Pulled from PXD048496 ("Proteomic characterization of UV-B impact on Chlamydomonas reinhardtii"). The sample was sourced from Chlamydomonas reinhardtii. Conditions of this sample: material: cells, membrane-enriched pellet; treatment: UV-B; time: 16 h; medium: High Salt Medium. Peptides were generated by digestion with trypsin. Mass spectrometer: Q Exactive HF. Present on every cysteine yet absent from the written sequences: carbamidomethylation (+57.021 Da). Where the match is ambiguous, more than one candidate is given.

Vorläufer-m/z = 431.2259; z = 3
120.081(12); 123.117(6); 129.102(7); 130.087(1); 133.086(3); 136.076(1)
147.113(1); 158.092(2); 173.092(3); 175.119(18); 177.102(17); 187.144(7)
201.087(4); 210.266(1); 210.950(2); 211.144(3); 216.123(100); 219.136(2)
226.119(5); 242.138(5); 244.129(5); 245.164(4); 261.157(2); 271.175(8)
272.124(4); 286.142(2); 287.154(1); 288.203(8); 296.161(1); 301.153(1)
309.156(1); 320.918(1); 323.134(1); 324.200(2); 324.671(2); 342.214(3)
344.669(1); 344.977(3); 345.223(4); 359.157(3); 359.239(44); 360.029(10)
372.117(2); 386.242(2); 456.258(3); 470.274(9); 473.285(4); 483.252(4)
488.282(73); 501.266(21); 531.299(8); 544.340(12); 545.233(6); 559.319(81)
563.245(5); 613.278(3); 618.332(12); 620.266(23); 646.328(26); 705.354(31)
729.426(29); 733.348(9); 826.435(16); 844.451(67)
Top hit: GFDKDGLAEALR [99%]
PTMs: none
Chemical formula: C56H90N16O19
Calculated monoisotopic mass: 1290.6568 Da
Precursor error: -0.7 ppm
Intensity explained: 64%
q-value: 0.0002
Measured neutral mass: 1290.656 Da
Order not shown by the fragments: G1-K4
Peak identities:
ion	m/z
imm F	120.08
y(1)-NH3+	158.09
AE-CO internal	173.09
y(1)+	175.12
a(2)+	177.10
AE internal	201.09
DK internal	244.13
y(2)-NH3+	271.18
AEA internal	272.12
DGL internal	286.14
y(2)+	288.20
KDG internal	301.15
y(3)-NH3+	342.21
DKD internal	359.16
y(3)+	359.24
y(4)-H2O+	470.27
y(4)+	488.28
b(5)-H2O+	545.23
y(5)+	559.32
b(5)+	563.25
b(6)+	620.27
a(7)+	705.35
y(7)+	729.43
b(7)+	733.35
y(8)-H2O+	826.44
y(8)+	844.45